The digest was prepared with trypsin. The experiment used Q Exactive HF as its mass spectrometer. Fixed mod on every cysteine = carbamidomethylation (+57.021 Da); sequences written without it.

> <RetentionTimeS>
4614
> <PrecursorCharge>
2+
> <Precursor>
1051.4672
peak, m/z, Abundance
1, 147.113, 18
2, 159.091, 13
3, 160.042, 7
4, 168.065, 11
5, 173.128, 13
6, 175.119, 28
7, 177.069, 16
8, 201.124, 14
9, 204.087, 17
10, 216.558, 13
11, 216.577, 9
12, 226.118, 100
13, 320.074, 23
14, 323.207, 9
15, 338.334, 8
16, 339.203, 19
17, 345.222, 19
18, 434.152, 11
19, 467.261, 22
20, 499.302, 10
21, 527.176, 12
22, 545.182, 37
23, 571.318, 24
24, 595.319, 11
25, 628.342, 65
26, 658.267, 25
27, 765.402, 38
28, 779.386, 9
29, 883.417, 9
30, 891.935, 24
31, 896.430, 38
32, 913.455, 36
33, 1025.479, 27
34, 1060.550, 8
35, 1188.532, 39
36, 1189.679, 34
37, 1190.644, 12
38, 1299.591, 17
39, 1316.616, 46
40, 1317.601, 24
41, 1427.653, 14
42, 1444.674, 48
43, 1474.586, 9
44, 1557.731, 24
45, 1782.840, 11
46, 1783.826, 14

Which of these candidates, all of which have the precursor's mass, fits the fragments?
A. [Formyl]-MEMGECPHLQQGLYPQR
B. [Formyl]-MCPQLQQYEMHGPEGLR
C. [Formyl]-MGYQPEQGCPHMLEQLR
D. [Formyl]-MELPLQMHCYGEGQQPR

The answer is B, [Formyl]-MCPQLQQYEMHGPEGLR.

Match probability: 0.85
Peak annotations:
* 175.12 = y1+
* 345.22 = y3+
* 571.32 = y5+
* 628.34 = y6+
* 765.40 = y7+
* 896.43 = y8+
* 1025.48 = y9+
* 1188.53 = y10+
* 1316.62 = y11+
* 1444.67 = y12+
* 1557.73 = y13+
* 779.39 = y13++
* 1782.84 = y15+
* 891.94 = y15++
* 160.04 = b1+
* 320.07 = b2+
* 545.18 = b4+
* 658.27 = b5+
* 1474.59 = b11+
* 1299.59 = y11-NH3+
* 1427.65 = y12-NH3+
* 883.42 = y15-NH3++
* 527.18 = b4-H2O+
* 226.12 = int. PQ
* 339.20 = int. PQL
* 467.26 = int. PQLQ
* 595.32 = int. PQLQQ